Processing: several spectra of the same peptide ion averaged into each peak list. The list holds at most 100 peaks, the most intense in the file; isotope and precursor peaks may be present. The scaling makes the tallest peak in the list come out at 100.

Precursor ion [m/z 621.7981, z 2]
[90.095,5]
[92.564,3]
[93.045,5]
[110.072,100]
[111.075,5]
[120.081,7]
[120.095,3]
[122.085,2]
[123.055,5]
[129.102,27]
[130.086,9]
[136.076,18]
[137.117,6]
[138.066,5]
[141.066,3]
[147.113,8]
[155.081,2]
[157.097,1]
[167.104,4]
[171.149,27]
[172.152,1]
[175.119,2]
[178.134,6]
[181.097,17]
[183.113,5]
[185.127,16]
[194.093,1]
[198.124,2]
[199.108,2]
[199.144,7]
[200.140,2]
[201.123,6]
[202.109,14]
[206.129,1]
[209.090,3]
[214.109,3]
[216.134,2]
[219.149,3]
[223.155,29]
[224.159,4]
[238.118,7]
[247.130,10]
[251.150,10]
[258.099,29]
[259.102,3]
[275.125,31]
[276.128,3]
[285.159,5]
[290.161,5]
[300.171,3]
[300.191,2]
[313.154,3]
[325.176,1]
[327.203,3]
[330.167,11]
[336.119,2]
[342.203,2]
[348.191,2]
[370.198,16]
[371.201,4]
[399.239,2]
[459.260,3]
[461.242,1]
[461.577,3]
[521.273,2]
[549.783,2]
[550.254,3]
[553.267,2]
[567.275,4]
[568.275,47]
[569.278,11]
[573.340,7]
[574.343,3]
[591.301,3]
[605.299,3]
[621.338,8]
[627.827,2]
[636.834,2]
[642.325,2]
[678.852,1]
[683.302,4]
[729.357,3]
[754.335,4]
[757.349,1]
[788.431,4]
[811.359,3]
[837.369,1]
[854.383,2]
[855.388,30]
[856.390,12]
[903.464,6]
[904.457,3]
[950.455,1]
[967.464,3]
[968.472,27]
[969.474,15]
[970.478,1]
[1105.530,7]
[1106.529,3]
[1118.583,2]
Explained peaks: 185.127 = y1 +R(+10.01), 348.191 = y2 +Y, 568.275 = y4 +GY, 683.302 = y5 +D, 754.335 = y6 +A, 855.388 = y7 +T, 968.472 = y8 +I, 1105.530 = y9 +H, 553.267 = y9++, 275.125 = b2 +HH, 837.369 = y7-H2O, 950.455 = y8-H2O, 370.198 = b3-H2O, 247.130 = a2, 223.155 = int(HI-CO), 251.150 = int(HI), 336.119 = int(DGY), 110.072 = imm. H, 136.076 = imm. Y, 111.075 = imm. H isotope, 224.159 = int(HI-CO) isotope, 276.128 = b2 isotope, 371.201 = b3-H2O isotope, 569.278 = y4 isotope, 856.390 = y7 isotope, 969.474 = y8 isotope, 970.478 = y8 2nd isotope, 1106.529 = y9 isotope
Match: HHITADGYYR(+10.01)
Conf.: 99%
Mods: a heavy SILAC label on R10
Formula: C49[13C]6H77N13[15N]4O16
Calculated monoisotopic mass: 1241.5817 Da
Bonds covered: 8 of 9
Protein match: Large ribosomal subunit protein bL32 (rpmF, P0A7N4)
Organism: Escherichia coli

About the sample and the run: Taxon: Escherichia coli. How were the ions fragmented? By HCD.